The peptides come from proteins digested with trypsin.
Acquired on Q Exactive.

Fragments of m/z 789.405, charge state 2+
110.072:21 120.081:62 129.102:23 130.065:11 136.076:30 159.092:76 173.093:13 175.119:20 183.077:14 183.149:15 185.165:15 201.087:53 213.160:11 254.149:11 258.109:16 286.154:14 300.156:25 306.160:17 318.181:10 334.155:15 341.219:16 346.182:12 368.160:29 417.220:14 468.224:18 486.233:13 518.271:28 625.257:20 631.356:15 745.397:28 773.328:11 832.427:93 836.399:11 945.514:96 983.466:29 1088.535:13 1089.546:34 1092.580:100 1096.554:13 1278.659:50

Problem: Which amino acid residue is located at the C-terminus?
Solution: The residue is arginine (R).

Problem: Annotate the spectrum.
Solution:
- F immonium, 120.08
- W immonium, 159.09
- a2, 173.09
- y1, 175.12
- b2-H2O, 183.08
- b2, 201.09
- int VW, 286.15
- b3, 300.16
- int WF-CO, 306.16
- int WF, 334.16
- y3, 346.18
- y4, 417.22
- b4-H2O, 468.22
- b4, 486.23
- y5, 518.27
- y6, 631.36
- y7, 745.40
- y8, 832.43
- y9, 945.51
- y10, 1092.58
- y11, 1278.66

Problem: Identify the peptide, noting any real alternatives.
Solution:
  EAVWFLSNITAGNR: 99%